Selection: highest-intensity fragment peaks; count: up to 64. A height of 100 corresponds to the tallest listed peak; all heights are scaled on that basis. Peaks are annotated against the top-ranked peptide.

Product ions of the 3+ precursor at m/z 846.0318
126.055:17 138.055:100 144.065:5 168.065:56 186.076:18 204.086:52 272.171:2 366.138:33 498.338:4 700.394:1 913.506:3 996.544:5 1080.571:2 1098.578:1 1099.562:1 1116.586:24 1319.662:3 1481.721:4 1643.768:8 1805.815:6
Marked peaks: y2 +PR 272.17, y4 +II 498.34, y6 +SD 700.39, HexNAc fragment 138.06, HexNAc fragment 144.07, HexNAc-2H2O 168.07, HexNAc-H2O 186.08, HexNAc 204.09, HexHexNAc 366.14, Y0 913.51, Y1 1116.59, Y2 1319.66, Y3 1481.72, Y4 1643.77, Y5 1805.82
Interpretation: N[Glycan:HexNAc4Hex5]VSDIIPR (90%)
Molecular formula: C101H170N16O58; Calculated monoisotopic mass: 2535.0845 Da; Error: -4.3 ppm; Intensity explained: 92%; Source protein: Angiotensin-converting enzyme 2 (ACE2, Q9BYF1); Order taken from the database: N1-V2, S3-D4, P7-R8

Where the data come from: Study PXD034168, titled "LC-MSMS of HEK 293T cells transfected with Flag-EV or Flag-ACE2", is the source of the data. The sample is from Homo sapiens. The sample: strain: HEK293T; material: cell lysate; genotype: Flag-ACE2 overexpression; treatment: bait: Flag-ACE2; extract: anti-FLAG M2 immunoprecipitation, whole gel lane. Proteolytic enzyme: trypsin. Note that the data were acquired on Q Exactive HF with HCD fragmentation.